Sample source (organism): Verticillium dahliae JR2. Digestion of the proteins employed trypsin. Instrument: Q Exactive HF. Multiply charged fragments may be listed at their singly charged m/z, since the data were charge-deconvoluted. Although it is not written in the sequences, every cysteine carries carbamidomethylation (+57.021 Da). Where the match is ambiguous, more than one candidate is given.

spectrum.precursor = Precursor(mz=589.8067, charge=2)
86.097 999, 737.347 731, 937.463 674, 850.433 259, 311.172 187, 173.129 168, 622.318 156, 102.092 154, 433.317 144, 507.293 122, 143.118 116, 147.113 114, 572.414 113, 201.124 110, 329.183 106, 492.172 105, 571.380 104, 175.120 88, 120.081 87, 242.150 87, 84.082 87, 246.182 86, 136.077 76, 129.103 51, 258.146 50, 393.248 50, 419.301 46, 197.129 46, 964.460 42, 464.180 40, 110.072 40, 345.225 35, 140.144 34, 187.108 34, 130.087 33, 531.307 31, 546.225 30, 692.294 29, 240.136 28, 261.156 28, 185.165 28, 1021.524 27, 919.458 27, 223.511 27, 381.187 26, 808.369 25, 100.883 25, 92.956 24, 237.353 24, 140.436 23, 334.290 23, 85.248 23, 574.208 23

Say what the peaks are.
y(1) +K at 147.113, y(2) +V at 246.182, y(3) +F at 393.248, y(4) +N at 507.293, y(5) +D at 622.318, y(6) +N[Deamidated] at 737.347, y(7) +L at 850.433, y(8) +S at 937.463, b(3) +AGI at 242.150, b(4) +S at 329.183, y(1)-H2O at 129.103, y(1)-NH3 at 130.087, y(8)-H2O at 919.458, b(4)-H2O at 311.172, internal-IS-CO at 173.129, internal-IS at 201.124, internal-GIS-H2O at 240.136, internal-GIS at 258.146, internal-N[Deamidated]DNF at 492.172, imm K-NH3 at 84.082, imm L/I at 86.097, imm F at 120.081

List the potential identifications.
AGISLN[Deamidated]DNFVK
Match probability: 99%
Other possibilities: none close

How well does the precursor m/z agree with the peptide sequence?
theoretical_mz=589.8062; error=+0.8 ppm.

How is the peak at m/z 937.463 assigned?
m/z 937.463 is due to y(8), that is, the last 8 residues (SLNDNFVK), charge 1+.

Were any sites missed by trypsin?
Zero missed sites.

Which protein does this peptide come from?
Glyceraldehyde-3-phosphate dehydrogenase (BJF96_g223, A0A2J8EG89), residues 299 to 309.